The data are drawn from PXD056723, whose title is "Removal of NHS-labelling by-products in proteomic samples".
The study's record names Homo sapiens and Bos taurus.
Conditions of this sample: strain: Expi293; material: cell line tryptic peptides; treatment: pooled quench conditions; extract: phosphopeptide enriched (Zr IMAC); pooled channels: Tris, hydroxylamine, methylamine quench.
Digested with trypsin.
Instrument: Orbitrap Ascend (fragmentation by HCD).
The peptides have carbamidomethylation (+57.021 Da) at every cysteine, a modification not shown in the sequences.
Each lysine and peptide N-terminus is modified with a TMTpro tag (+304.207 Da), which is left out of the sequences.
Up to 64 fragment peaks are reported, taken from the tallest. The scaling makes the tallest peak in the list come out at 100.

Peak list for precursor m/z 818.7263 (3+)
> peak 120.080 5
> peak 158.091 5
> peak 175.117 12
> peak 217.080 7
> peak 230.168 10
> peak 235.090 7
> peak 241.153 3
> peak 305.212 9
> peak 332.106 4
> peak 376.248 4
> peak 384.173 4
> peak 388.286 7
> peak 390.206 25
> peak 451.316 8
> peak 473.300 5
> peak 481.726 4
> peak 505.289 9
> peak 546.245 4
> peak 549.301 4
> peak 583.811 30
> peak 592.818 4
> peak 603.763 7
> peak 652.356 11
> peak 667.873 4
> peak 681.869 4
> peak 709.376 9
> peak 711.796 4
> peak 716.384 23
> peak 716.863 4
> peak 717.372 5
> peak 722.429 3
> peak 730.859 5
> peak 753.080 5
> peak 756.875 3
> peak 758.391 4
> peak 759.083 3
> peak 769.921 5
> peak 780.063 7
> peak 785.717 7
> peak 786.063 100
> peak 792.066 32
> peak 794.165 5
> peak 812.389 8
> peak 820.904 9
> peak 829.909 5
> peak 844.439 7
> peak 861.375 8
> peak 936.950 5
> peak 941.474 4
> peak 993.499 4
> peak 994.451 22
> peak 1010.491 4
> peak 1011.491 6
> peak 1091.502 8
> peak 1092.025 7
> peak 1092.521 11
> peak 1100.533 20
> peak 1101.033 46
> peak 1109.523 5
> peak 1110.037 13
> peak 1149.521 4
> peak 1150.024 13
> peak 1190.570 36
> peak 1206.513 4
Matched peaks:
  175.117 y1 +R
  390.206 y3 +QS
  994.451 y9
  1190.570 y11 +PV
  473.300 b2 +PA
  716.384 b4 +QD
  844.439 b5 +Q
  549.301 b7++ +PR
  730.859 b10++ +S[Phospho]PV
  158.091 y1-NH3
  756.875 y14-H3PO4++
  820.904 y15-H3PO4++
  861.375 y15-NH3++
  583.811 b8-H3PO4++
  681.869 b10-H3PO4++
  786.063 parent-H3PO4+++
  120.080 imm(F)
  305.212 intact tag
ID: PAQDQPRS[Phospho]PVPSAFSDQSR, probable, 90%
PTMs: phosphorylation on S8 | Molecular formula: C95[13C]7H162N29[15N]2O37P | Theoretical neutral mass: 2453.1661 Da | Precursor error: -3.7 ppm | Intensity explained: 47% | Protein: Serine/arginine repetitive matrix protein 2 (SRRM2, Q9UQ35) | Protein's organism: Homo sapiens | Observed mass: 2453.157 Da | Peptide ends: one end was not made by the enzyme | Residues the ladder does not order: P1-A2, Q3-D4, P6-R7, P9-V10, P11-D16, Q17-S18